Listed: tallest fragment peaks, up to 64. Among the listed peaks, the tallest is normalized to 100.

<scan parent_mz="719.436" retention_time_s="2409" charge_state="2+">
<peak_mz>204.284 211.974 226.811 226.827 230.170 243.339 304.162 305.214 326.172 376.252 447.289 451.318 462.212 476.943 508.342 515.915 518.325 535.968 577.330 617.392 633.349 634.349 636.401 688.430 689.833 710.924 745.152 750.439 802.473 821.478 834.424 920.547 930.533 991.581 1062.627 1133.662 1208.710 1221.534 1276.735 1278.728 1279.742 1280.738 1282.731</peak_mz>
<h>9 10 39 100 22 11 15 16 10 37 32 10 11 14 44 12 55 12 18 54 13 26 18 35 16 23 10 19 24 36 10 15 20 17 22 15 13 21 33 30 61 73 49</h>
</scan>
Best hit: [TMTpro]-AAAVANQGK[TMTpro] (99%)
Theoretical neutral mass: 1436.8597 Da
Matched intensity: 42%
Cleavages seen: 8 of 8
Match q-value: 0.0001
Precursor neutral mass: 1436.857 Da
Order not fixed by the main ion series: none
Annotation:
cleaved tag: 305.214
b1+: 376.252
b2+: 447.289
y1+: 451.318
y2+: 508.342
b3+: 518.325
b4+: 617.392
y3+: 636.401
b5+: 688.430
p-NH3++: 710.924
y4+: 750.439
b6+: 802.473
y5+: 821.478
y6+: 920.547
b7+: 930.533
y7+: 991.581
y8+: 1062.627

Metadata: The protein sample was treated with trypsin for digestion. Acquisition instrument: Orbitrap Fusion Lumos.